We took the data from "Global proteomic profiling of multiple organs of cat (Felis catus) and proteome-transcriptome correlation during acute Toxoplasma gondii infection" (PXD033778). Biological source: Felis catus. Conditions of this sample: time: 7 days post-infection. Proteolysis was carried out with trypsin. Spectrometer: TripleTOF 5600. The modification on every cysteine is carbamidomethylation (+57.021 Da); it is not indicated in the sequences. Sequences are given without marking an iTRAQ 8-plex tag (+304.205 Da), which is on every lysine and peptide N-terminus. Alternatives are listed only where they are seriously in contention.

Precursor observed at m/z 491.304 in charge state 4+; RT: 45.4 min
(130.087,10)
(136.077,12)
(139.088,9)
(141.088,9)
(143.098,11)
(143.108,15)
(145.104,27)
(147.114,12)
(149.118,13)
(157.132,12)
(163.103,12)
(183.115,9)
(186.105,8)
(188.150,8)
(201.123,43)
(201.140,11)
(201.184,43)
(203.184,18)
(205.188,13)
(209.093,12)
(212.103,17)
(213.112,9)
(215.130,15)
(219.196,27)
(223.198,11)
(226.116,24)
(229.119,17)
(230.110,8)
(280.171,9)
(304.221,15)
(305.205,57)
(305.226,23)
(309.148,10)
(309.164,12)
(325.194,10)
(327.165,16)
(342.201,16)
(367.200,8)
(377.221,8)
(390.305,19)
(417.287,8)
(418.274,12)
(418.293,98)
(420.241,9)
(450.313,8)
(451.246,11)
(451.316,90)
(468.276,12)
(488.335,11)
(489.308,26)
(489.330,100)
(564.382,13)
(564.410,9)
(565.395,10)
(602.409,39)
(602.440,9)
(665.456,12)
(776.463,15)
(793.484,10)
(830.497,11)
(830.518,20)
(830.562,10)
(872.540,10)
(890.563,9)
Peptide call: IAILDIEPQTLK
Estimated confidence: very strong, 99%
PTMs: only the fixed ones | Formula: C76[13C]14H156N20[15N]2O25 | Calculated monoisotopic mass: 1961.2022 Da | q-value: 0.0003 | Protein match: 55 kDa erythrocyte membrane protein (MPP1, A0ABI7VTB0) | Protein positions: 375-386 | Organism: Felis catus | Measured neutral mass: 1961.187 Da
Marked peaks: 451.32: y1, 564.41: y2, 665.46: y3, 890.56: y5, 418.29: b1, 489.33: b2, 602.41: b3, 830.52: b5, 776.46: y4-NH3, 872.54: y5-H2O, 390.31: a1, 327.17: internal-PQT, 342.20: internal-ILD